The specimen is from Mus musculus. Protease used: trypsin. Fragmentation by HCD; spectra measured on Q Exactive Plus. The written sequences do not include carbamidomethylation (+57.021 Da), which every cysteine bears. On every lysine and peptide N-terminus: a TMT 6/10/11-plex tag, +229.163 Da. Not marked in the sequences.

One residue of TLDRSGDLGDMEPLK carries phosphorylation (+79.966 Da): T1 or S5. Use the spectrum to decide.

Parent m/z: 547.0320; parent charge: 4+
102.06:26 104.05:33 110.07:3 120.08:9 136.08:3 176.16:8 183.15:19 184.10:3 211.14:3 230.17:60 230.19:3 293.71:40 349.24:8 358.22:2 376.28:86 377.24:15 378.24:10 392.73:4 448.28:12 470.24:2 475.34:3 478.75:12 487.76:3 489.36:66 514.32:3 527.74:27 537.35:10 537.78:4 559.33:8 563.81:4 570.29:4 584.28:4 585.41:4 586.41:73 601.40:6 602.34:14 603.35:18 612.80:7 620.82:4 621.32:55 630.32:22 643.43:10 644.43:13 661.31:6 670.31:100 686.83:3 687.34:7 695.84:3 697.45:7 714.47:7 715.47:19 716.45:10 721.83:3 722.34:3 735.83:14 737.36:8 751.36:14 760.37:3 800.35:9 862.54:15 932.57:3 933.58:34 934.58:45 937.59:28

Putting the modification on S5 matches b4^2 at 358.22 and b3 at 559.33; putting it on T1 does not. The modification resides on S5; written in full, TLDRS(+79.97)GDLGDMEPLK.

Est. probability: 98%
Fragment assignments:
b10^2 670.31
y1 376.28
y3 586.41
y2 489.36
cleaved tag 230.17
b10-H3PO4^2 621.32
y3^2 293.71
immonium M 104.05
b7^2 527.74
immonium E 102.06
internal PL-CO 183.15
b11^2 735.83
b12-H3PO4^2 751.36
b7-H3PO4^2 478.75
b12^2 800.35
b3 559.33
b9^2 612.80
y4-H2O 697.45
b10-H2O^2 661.31
b8^2 584.28
b5-H3PO4^2 392.73
b9-H3PO4^2 563.81
internal PL 211.14
b11-H3PO4^2 686.83
b4^2 358.22